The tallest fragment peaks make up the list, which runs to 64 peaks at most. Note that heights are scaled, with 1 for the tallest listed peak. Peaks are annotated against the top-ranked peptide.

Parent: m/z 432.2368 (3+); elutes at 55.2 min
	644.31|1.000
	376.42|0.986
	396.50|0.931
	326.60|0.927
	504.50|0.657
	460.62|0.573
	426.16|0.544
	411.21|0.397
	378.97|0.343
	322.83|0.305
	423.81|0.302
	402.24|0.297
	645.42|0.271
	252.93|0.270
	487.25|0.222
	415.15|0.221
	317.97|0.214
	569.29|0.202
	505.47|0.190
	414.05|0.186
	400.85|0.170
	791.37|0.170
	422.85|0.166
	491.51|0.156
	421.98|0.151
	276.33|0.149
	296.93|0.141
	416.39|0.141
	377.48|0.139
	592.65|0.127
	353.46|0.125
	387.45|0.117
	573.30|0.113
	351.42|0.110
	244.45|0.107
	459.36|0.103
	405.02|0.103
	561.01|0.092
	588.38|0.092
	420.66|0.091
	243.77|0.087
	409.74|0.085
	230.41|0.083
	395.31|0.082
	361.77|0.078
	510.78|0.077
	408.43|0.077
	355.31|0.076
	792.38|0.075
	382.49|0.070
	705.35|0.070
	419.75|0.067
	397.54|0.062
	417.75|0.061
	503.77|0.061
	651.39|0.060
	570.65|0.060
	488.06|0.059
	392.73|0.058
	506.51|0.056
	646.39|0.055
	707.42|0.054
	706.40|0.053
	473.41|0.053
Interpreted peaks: 644.31 b6, 376.42 y1, 396.50 b7++, 326.60 y3++, 504.50 y2, 460.62 b8++, 322.83 b6++, 645.42 b6 isotope, 252.93 y2++, 505.47 y2 isotope, 791.37 b7, 377.48 y1 isotope, 573.30 b5, 361.77 y4++, 355.31 b3-H2O, 792.38 b7 isotope, 651.39 y3
ID: RTDEAAFQK(+229.16) 0.95
Formula: C53[13C]4H92N15[15N]O18
Theoretical neutral mass: 1293.6880 Da
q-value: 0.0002
Organism: Mus musculus
Precursor neutral mass: 1293.689 Da
Order not shown by the fragments: R1-A5

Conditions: The sample comes from Mus musculus. The sample: strain: C2C12; material: myoblast cells; treatment: APEX-galectin-1 proximity labeling; extract: streptavidin enrichment of biotinylated proteins. Digestion of the proteins employed trypsin. The fragmentation method was CID, and the measurements were made on Orbitrap Fusion. Fragment masses are of low resolution, good to about 0.5 m/z.